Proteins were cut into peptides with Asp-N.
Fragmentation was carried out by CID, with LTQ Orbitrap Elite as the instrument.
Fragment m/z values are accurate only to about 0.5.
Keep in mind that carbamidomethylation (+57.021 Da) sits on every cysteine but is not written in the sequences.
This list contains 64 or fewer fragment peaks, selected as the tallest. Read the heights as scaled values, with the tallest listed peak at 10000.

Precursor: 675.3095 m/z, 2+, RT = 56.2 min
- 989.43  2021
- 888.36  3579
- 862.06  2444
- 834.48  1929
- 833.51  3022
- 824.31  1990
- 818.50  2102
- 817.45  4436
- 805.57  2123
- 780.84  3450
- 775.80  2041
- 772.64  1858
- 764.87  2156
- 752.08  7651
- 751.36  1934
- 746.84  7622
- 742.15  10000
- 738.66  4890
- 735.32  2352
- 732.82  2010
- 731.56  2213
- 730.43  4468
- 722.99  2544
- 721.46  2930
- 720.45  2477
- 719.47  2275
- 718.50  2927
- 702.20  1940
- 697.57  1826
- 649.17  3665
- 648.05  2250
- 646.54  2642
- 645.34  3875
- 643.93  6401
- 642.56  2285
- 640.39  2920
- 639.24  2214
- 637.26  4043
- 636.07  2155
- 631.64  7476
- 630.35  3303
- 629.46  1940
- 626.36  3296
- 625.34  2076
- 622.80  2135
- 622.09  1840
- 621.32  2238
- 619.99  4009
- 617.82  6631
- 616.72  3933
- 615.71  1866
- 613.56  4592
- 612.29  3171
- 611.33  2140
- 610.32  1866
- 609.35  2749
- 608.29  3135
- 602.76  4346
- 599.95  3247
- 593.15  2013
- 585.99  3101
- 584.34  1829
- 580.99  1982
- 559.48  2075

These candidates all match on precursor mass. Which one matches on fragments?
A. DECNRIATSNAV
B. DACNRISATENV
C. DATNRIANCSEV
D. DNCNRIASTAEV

B, DACNRISATENV. Ion types: b and y; matched: 3 for A, 8 for B, 4 for C and 2 for D.

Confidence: 0.98
Matched peaks: 617.82 = y11^2, 730.43 = b6, 731.56 = b6 iso1, 817.45 = b7, 818.50 = b7 iso1, 888.36 = b8, 989.43 = b9